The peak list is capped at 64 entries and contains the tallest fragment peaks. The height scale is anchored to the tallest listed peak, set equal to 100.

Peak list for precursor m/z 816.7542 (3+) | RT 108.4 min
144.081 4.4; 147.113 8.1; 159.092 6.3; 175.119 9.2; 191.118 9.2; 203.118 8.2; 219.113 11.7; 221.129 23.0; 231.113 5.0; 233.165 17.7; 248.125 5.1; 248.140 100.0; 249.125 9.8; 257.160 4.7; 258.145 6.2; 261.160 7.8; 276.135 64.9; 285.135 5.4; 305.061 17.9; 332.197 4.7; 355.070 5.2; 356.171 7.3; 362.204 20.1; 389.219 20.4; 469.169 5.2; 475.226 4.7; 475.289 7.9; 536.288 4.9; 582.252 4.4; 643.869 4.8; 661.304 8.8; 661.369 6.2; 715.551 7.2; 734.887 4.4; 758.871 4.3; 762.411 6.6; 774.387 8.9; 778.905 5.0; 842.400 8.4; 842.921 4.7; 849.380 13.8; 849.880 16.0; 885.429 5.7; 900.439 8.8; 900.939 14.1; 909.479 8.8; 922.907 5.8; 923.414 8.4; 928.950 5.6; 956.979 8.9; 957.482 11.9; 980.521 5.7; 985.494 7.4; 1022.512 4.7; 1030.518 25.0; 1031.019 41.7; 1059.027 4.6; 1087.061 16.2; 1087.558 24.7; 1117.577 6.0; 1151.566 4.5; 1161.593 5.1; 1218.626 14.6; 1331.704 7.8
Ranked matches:
- [+57.0215]-AFIFIDESHITHAFTWLSQK | 70%
Fragment assignments:
147.113 y1
159.092 immonium W
191.118 internal AF-28
219.113 internal AF
221.129 internal FT-28
231.113 internal FT-18
233.165 internal FI-28
248.140 a2
249.125 internal FT
257.160 y2-18
258.145 y2-17
261.160 internal FI
276.135 b2
356.171 internal HAF
362.204 y3
389.219 b3
469.169 internal DESH
475.289 y4
536.288 b4
661.369 y5
734.887 y12(2+)
762.411 y6
842.921 y14(2+)
885.429 b15-18(2+)
900.439 y15(2+)
900.939 y15(2+) iso1
909.479 y7
956.979 y16(2+)
957.482 y16(2+) iso1
980.521 y8
1030.518 y17(2+)
1031.019 y17(2+) iso1
1087.061 y18(2+)
1087.558 y18(2+) iso1
1117.577 y9
1151.566 b19(2+)
1218.626 y10
1331.704 y11

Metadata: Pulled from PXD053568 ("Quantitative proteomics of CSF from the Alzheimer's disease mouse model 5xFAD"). The sample was taken from Mus musculus. Experimental condition: material: cerebrospinal fluid. The proteins underwent trypsin digestion. Which instrument and fragmentation? Q Exactive HF and HCD.